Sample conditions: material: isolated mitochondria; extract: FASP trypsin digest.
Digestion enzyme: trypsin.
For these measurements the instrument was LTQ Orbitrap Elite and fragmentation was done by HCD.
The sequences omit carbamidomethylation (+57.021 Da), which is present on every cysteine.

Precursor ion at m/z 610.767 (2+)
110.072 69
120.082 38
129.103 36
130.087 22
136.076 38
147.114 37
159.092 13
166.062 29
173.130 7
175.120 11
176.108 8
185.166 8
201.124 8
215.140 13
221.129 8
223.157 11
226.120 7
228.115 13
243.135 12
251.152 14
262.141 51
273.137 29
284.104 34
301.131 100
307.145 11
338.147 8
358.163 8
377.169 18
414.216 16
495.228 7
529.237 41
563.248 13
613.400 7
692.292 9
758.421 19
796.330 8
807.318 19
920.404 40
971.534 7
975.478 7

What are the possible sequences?
YHLDEWDDK
Confidence: secure, 99%
Could also be: none close

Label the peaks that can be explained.
110.072: imm(H), 129.103: y_1-H2O, 130.087: y_1-NH3, 136.076: imm(Y), 147.114: y_1, 159.092: imm(W), 223.157: int(HL-CO), 251.152: int(HL), 262.141: y_2, 273.137: a_2, 301.131: b_2, 358.163: int(LDE), 377.169: y_3, 414.216: b_3, 563.248: y_4, 692.292: y_5, 807.318: y_6, 920.404: y_7

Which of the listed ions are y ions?
y1, y2, y3, y4, y5, y6 and y7.

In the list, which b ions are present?
b2 and b3.

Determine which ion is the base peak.
The annotation at m/z 301.131 is b_2, which stands for the first 2 residues (YH), charge 1+.

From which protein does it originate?
NADH dehydrogenase [ubiquinone] 1 alpha subcomplex subunit 1 (CAALFM_C205760CA, Q59T30), residues 40 to 48.